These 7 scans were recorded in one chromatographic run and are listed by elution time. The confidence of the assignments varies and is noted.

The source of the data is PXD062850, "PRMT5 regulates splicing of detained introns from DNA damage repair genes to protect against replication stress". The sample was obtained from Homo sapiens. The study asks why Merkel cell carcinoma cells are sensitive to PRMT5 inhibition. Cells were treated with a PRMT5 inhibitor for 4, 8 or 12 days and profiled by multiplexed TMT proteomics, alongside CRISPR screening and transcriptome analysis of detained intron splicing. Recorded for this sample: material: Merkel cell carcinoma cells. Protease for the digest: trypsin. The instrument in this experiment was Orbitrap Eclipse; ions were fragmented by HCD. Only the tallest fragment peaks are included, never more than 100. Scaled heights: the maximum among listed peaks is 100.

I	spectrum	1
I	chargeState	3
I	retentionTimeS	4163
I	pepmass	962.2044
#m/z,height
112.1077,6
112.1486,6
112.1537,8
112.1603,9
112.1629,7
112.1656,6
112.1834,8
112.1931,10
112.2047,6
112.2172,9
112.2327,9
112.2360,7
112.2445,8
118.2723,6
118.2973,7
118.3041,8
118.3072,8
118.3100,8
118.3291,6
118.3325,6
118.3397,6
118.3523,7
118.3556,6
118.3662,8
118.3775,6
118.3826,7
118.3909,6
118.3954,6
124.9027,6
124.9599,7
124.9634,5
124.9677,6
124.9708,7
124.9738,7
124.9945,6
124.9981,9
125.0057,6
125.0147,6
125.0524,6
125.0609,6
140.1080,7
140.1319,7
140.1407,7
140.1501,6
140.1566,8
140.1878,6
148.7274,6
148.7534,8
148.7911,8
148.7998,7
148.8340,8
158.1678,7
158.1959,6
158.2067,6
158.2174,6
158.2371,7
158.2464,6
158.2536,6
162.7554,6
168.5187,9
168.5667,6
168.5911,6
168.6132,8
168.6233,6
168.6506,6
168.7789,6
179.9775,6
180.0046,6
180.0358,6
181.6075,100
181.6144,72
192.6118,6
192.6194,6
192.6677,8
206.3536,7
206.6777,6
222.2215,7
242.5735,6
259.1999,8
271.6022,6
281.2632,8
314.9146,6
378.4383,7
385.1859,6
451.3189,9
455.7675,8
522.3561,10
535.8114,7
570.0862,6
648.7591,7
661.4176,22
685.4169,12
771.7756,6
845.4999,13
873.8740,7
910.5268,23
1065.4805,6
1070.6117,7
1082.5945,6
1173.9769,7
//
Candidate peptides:
  [TMTpro]-LAATPSPGASQVYEALLPQYAK[TMTpro] via the M+1 peak 85%
Backbone bonds with an ion: 7 of 21; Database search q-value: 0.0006; Source protein: Xylulose kinase (XYLB, O75191); Residues: 501-522; Protein's organism: Homo sapiens; Neutral mass: 2883.591 Da (M+1 peak); Stretches of unproven order: L1-T4, P5-S6, P7-A9, S10-L17, P18-Q19
Fragment annotation:
451.3189 y1
455.7675 y5^2
522.3561 y2
661.4176 b4
685.4169 y3
845.4999 b6
910.5268 y5
1070.6117 b9

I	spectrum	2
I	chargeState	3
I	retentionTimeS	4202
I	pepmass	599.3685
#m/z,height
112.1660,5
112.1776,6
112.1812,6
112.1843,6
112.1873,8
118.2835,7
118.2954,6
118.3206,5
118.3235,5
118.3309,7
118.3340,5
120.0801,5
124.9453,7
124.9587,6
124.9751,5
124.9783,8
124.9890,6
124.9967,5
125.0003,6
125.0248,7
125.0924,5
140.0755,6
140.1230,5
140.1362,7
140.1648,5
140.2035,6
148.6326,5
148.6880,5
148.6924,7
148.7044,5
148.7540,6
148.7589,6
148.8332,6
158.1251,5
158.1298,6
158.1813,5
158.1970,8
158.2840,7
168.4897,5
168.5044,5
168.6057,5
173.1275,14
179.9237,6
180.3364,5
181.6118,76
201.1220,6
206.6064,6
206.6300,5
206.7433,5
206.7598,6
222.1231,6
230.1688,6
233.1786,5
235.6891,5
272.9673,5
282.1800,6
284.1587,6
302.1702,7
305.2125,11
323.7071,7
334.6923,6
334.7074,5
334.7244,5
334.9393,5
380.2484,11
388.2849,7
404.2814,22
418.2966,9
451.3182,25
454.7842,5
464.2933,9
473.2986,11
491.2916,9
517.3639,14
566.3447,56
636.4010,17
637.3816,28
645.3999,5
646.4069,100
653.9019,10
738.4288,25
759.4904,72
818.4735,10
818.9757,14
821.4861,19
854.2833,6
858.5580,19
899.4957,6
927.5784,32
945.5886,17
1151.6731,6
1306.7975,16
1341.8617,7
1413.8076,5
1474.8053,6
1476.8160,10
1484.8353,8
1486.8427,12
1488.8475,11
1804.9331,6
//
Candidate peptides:
  [TMTpro]-VLELVSITAN[Deamidated]K[TMTpro] 99%
Backbone bonds with an ion: 10 of 10; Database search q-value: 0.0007; Source protein: Serine hydroxymethyltransferase, mitochondrial (SHMT2, P34897); Residues: 399-409; Protein's organism: Homo sapiens; Neutral mass: 1795.084 Da; Stretches of unproven order: none
Fragment annotation:
284.1587 internal SIT-H2O
302.1702 internal SIT
305.2125 intact tag
404.2814 b1
451.3182 y1
517.3639 b2
566.3447 y2
637.3816 y3
646.4069 b3
738.4288 y4
759.4904 b4
858.5580 b5
927.5784 b6-H2O
945.5886 b6

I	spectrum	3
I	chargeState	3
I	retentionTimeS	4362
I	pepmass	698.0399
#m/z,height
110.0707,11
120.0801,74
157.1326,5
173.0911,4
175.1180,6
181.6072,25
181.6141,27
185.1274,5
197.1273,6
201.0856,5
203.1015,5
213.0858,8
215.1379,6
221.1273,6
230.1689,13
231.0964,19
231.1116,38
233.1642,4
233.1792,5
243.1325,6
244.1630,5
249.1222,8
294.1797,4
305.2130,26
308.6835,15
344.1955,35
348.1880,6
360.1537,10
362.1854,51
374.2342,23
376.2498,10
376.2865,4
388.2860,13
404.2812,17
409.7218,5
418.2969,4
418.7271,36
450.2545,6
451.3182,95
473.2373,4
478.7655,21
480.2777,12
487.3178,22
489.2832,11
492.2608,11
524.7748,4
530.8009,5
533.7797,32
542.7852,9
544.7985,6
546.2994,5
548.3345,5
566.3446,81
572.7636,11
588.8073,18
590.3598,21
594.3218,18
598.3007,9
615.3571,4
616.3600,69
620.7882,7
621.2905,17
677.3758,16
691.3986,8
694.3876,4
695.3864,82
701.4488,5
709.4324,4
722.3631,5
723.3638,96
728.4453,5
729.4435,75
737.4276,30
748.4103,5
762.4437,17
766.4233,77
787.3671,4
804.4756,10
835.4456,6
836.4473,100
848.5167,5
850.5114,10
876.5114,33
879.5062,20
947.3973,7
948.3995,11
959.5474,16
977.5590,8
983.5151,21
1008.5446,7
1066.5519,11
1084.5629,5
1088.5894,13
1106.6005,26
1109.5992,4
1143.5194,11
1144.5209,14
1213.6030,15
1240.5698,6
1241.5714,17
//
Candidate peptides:
  [TMTpro]-VWFLPPVC[Carbamidomethyl]MAHC[Carbamidomethyl]IR via the M+2 peak 50%
Neutral mass: 2091.098 Da (M+2 peak)
Fragment annotation:
110.0707 immonium H
120.0801 immonium F
175.1180 y1
305.2130 intact tag
376.2865 a1
404.2812 b1
590.3598 b2
620.7882 y10^2
621.2905 y10^2 isotope
709.4324 a3
737.4276 b3
787.3671 y6
850.5114 b4
947.3973 y7
948.3995 y7 isotope
1143.5194 y9
1144.5209 y9 isotope
1240.5698 y10
1241.5714 y10 isotope

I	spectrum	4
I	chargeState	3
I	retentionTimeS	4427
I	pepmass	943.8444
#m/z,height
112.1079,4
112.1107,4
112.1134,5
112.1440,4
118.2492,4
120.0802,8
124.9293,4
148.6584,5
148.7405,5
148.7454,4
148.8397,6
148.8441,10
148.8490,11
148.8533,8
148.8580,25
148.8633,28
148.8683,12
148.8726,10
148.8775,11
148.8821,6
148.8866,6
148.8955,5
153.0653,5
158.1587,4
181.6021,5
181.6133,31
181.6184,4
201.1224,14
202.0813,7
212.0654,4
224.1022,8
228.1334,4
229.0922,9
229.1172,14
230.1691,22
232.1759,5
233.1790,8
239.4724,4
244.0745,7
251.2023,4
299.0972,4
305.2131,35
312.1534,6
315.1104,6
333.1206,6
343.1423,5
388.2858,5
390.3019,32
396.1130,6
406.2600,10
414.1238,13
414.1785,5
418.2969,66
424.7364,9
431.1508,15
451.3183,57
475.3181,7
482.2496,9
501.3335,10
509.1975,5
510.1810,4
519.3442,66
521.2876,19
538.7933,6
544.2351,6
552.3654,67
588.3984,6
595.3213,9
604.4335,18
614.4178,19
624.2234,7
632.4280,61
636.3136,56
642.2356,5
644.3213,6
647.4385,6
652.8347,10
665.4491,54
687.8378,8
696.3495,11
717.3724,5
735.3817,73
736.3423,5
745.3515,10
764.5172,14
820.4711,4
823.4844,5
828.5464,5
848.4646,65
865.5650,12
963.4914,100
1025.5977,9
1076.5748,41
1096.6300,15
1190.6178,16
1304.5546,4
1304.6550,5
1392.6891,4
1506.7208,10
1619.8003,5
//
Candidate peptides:
  [TMTpro]-TDDVLDLNNSDLIAC[Carbamidomethyl]TVITK[TMTpro] via the M+1 peak 99%
Backbone bonds with an ion: 18 of 19; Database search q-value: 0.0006; Source protein: Protein CLEC16A (CLEC16A, Q2KHT3); Residues: 699-718; Protein's organism: Homo sapiens; Neutral mass: 2828.511 Da (M+1 peak); Stretches of unproven order: S10-D11
Fragment annotation:
201.1224 internal TV
202.0813 internal NS
228.1334 internal LN
229.0922 internal NN
229.1172 internal LD
305.2131 intact tag
315.1104 internal AC[Carbamidomethyl]T-H2O
333.1206 internal AC[Carbamidomethyl]T
406.2600 b1
431.1508 internal NNSD
451.3183 y1
521.2876 b2
552.3654 y2
636.3136 b3
647.4385 y3-H2O
665.4491 y3
717.3724 b4-H2O
735.3817 b4
764.5172 y4
820.4711 a5
848.4646 b5
865.5650 y5
963.4914 b6
1025.5977 y6
1076.5748 b7
1096.6300 y7
1190.6178 b8
1304.6550 b9
1506.7208 b11
1619.8003 b12

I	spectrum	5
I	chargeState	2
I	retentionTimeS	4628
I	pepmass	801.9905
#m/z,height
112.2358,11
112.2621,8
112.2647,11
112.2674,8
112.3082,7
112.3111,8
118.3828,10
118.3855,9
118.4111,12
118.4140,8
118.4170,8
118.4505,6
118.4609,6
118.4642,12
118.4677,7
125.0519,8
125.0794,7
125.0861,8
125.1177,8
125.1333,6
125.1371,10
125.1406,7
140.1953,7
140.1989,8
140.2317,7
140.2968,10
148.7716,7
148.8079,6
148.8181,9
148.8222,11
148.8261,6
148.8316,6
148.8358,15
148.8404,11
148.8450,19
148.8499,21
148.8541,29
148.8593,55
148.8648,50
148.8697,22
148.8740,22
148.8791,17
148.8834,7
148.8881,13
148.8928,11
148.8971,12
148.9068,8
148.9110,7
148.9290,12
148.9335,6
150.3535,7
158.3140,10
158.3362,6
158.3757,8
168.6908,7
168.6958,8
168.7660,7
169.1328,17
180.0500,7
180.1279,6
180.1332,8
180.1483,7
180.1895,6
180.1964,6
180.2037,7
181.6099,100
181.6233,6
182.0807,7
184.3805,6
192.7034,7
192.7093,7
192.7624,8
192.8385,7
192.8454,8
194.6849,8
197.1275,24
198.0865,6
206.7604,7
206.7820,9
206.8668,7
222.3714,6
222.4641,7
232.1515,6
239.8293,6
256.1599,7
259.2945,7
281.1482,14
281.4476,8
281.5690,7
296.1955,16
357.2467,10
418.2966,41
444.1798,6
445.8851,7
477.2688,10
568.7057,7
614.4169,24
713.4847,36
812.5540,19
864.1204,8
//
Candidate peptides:
  [TMTpro]-IPVVVQSVPVVY 75%
Neutral mass: 1601.966 Da
Fragment annotation:
182.0807 y1
281.1482 y2
418.2966 b1
477.2688 y4
614.4169 b3
713.4847 b4
812.5540 b5

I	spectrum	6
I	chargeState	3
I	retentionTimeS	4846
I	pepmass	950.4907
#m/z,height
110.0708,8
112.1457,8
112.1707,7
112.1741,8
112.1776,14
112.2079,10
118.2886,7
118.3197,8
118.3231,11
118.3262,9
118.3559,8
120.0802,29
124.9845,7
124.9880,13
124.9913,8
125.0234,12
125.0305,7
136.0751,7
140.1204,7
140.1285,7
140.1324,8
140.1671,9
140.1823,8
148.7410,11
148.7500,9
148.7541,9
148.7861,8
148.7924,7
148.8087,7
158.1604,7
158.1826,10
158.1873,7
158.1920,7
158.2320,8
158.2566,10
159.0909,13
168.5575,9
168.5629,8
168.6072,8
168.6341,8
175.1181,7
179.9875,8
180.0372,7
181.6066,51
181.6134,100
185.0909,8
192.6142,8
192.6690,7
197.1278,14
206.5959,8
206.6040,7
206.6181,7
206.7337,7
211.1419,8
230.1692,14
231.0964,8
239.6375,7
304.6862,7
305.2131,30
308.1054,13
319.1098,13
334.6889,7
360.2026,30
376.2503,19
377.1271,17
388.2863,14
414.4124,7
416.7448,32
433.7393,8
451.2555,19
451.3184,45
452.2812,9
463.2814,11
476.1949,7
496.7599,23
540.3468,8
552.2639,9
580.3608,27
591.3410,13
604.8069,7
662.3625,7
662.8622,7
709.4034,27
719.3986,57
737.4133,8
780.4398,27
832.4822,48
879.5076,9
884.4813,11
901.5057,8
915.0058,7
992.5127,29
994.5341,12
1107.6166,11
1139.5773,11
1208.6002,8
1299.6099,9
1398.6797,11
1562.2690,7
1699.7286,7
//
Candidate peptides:
  [TMTpro]-GTQQLC[Carbamidomethyl]FC[Carbamidomethyl]VLTELDVAEEK[TMTpro] via the M+1 peak 99%
Backbone bonds with an ion: 15 of 18; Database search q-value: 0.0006; Source protein: Y+L amino acid transporter 2 (SLC7A6, Q92536); Residues: 490-508; Protein's organism: Homo sapiens; Neutral mass: 2848.450 Da (M+1 peak); Stretches of unproven order: G1-T2, L10-E12
Fragment annotation:
120.0802 immonium F
305.2131 intact tag
451.3184 y1
463.2814 b2
580.3608 y2
591.3410 b3
709.4034 y3
719.3986 b4
780.4398 y4
832.4822 b5
879.5076 y5
992.5127 b6
994.5341 y6
1107.6166 y7
1139.5773 b7
1299.6099 b8
1398.6797 b9

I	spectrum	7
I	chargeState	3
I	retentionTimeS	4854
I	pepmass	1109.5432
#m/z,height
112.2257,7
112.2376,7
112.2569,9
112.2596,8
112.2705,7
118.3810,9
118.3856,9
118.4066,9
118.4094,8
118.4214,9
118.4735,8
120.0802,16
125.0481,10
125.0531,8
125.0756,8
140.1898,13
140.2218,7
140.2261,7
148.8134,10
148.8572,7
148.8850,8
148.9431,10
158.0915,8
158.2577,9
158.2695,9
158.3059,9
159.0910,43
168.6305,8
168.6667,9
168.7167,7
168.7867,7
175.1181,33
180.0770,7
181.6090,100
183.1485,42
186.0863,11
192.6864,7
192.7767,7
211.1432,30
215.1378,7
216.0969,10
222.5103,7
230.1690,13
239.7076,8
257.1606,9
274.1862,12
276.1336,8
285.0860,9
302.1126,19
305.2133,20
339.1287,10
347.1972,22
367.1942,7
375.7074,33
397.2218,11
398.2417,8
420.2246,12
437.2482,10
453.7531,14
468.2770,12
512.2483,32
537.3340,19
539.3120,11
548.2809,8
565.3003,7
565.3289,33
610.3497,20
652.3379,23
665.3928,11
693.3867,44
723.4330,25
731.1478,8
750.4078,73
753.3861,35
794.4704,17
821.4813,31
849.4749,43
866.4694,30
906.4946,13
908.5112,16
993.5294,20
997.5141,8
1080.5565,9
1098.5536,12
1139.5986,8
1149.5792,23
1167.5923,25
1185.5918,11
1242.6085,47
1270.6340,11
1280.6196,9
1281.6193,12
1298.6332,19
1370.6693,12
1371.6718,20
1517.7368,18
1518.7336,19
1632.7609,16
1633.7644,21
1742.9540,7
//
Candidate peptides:
  [TMTpro]-PYQGVGSSSMPLWDFQGSTMLTSQYVR 95%
Backbone bonds with an ion: 22 of 26; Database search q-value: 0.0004; Source protein: Vesicular integral-membrane protein VIP36 (LMAN2, Q12907); Residues: 63-89; Protein's organism: Homo sapiens; Neutral mass: 3325.608 Da; Stretches of unproven order: P1-Y2, P11-W13, S23-Q24
Fragment annotation:
120.0802 immonium F
158.0915 y1-NH3
159.0910 immonium W
175.1181 y1
183.1485 internal PL-CO
186.0863 internal QG
211.1432 internal PL
215.1378 internal LT
216.0969 internal SQ
257.1606 y2-NH3
274.1862 y2
276.1336 internal FQ
302.1126 internal WD
305.2133 intact tag
397.2218 internal PLW
420.2246 y3-NH3
437.2482 y3
512.2483 internal PLWD
537.3340 a2
548.2809 y4-NH3
565.3289 b2
652.3379 y5
665.3928 a3
693.3867 b3
750.4078 b4
753.3861 y6
821.4813 a5
849.4749 b5
866.4694 y7
906.4946 b6
993.5294 b7
997.5141 y8
1080.5565 b8
1098.5536 y9
1139.5986 a9
1149.5792 b9-H2O
1167.5923 b9
1185.5918 y10
1242.6085 y11
1270.6340 a10
1280.6196 b10-H2O
1281.6193 b10-H2O isotope
1298.6332 b10
1370.6693 y12
1371.6718 y12 isotope
1517.7368 y13
1518.7336 y13 isotope
1632.7609 y14
1633.7644 y14 isotope